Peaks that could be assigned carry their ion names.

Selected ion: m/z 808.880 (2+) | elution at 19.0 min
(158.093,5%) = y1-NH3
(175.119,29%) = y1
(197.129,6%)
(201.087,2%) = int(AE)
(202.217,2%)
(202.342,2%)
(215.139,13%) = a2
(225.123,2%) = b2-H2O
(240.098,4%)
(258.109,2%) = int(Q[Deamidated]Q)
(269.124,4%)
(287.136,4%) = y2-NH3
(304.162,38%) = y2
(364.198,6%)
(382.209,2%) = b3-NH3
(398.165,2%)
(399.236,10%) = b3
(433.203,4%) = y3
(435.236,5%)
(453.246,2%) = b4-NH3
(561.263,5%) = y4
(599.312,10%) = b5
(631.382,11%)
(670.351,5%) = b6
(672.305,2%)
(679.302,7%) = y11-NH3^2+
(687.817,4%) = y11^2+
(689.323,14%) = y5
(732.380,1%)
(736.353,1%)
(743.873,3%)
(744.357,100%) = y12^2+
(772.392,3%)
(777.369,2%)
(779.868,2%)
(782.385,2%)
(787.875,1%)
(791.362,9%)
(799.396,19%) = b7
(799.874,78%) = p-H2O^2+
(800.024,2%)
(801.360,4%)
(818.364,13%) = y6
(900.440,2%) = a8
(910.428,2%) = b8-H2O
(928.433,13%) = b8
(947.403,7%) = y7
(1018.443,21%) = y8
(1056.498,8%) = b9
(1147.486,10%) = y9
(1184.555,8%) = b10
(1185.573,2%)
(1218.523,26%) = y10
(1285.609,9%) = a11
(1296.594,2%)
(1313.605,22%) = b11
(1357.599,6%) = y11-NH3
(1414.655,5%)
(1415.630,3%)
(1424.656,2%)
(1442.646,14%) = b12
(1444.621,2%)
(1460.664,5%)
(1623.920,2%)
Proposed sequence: EIRAEAEQ[Deamidated]QQQ[Deamidated]ER
Confidence: very high, 99%
PTMs: deamidation on Q8 and deamidation on Q11 | Theoretical neutral mass: 1615.7438 Da | Bond coverage: 12 of 12 | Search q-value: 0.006 | Taxon: Homo sapiens | Measured neutral mass: 1615.745 Da

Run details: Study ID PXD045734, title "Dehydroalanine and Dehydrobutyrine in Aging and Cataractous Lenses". organism=Homo sapiens. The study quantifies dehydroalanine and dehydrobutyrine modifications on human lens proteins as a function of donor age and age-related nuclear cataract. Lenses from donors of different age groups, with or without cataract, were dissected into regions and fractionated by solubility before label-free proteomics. Sample details: material: lens fiber cells; extract: urea-soluble fraction. Peptides were produced with trypsin as the protease. The instrument in this experiment was Q Exactive; ions were fragmented by HCD.